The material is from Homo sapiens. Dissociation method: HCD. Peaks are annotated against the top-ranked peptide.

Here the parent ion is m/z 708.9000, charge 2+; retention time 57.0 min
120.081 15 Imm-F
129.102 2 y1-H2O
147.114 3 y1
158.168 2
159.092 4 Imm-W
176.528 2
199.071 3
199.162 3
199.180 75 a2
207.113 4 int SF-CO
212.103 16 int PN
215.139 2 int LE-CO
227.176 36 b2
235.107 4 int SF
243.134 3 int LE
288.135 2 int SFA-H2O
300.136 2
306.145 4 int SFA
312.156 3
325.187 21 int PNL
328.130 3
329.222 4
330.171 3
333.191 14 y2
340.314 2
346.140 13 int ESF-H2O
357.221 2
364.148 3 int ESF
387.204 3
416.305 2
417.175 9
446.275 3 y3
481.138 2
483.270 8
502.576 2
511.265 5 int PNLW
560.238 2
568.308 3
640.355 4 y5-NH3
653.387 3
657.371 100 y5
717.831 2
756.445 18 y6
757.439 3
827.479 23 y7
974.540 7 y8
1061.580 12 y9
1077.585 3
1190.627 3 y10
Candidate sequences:
* LLESFAVPNLWK	99%
Molecular formula: C69H105N15O17; Calculated monoisotopic mass: 1415.7813 Da; Mass error: +2.9 ppm; Intensity explained: 85%; Species: Homo sapiens